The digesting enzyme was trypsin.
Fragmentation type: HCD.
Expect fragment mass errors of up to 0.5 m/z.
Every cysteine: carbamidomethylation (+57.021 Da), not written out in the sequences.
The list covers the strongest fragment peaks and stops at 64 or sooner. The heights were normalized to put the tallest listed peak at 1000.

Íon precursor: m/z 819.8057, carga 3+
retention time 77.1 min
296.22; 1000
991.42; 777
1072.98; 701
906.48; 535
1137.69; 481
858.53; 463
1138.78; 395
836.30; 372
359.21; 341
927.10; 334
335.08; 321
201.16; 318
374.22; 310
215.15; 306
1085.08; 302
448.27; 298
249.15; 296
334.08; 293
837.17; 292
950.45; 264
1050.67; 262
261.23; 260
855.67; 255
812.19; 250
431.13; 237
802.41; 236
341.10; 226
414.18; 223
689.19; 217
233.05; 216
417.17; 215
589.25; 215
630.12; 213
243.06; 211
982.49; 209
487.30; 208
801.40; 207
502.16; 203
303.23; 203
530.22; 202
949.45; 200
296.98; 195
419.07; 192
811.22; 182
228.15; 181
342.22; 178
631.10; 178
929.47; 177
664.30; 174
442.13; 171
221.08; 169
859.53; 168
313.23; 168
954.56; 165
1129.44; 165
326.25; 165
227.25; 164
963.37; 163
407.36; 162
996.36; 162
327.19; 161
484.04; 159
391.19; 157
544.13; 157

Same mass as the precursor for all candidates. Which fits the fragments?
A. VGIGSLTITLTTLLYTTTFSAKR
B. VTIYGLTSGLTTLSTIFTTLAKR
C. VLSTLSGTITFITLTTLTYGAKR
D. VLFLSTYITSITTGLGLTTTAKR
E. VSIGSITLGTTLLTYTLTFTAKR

Option B.

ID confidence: 99%
Ions assigned: b2 at 201.16, b3-18 at 296.22, y2 at 303.23, y3 at 374.22, y4 at 487.30, y15^2+ at 812.19, y16^2+ at 855.67, y17^2+ at 906.48, y19^2+ at 991.42, y9 at 1050.67, y20^2+ at 1072.98, y21^2+ at 1129.44, y10 at 1137.69, y10 iso1 at 1138.78